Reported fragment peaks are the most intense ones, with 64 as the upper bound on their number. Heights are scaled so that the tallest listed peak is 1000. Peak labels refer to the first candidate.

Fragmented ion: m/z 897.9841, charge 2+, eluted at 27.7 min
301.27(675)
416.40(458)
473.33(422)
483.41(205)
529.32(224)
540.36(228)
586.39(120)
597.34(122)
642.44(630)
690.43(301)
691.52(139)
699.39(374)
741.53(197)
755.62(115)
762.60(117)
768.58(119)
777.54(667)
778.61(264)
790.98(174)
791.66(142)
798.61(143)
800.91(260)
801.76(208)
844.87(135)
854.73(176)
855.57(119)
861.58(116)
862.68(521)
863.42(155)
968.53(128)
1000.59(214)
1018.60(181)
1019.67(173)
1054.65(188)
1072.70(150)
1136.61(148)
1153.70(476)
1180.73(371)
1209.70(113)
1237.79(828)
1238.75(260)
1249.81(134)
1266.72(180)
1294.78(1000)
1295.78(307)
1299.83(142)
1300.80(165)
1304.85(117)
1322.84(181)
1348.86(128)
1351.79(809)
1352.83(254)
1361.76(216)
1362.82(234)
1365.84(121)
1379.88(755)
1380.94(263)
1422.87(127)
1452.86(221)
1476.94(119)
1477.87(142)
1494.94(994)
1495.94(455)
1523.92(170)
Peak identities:
301.27  y3 +PGK
416.40  y4 +D
529.32  y5 +L
642.44  y6 +L
741.53  y7 +V
854.73  y8 +L
968.53  y9 +N
1180.73  y11 +PD
1237.79  y12 +G
1294.78  y13 +G
1365.84  y14 +A
1452.86  y15 +S
1523.92  y16 +A
762.60  y16++
1054.65  b11
1153.70  b12 +V
1266.72  b13 +L
1379.88  b14 +L
1494.94  b15 +D
483.41  b5-H2O
540.36  b6-H2O
597.34  b7-H2O
1136.61  b12-NH3
1249.81  b13-NH3
1361.76  b14-H2O
1362.82  b14-NH3
1476.94  b15-H2O
1477.87  b15-NH3
473.33  a5
855.57  y8 iso1
1238.75  y12 iso1
1295.78  y13 iso1
1380.94  b14 iso1
1495.94  b15 iso1
Putative peptide: (cam)-TLASAGGPDNLVLLDPGK (50%) / TLASAGGPD(cam)NLVLLDPGK (10%)
Too few site-determining ions to place the modification firmly.
Neutral mass: 1793.954 Da

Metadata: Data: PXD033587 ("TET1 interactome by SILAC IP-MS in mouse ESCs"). Material from Mus musculus was analysed. The study asks whether TET1 has catalytic activity-independent functions at bivalent genes in mouse embryonic stem cells by mapping its protein interactome. FLAG-tagged TET1 immunoprecipitates were compared with empty-vector immunoprecipitates by SILAC, in two label-swapped biological replicates. Conditions of this sample: material: embryonic stem cells; silac mix: empty vector IP (light) vs Tet1 FLAG IP (heavy). For digestion, trypsin was used. The mass spectrometer used was LTQ Orbitrap Velos, with CID as the fragmentation method. Expect fragment mass errors of up to 0.5 m/z.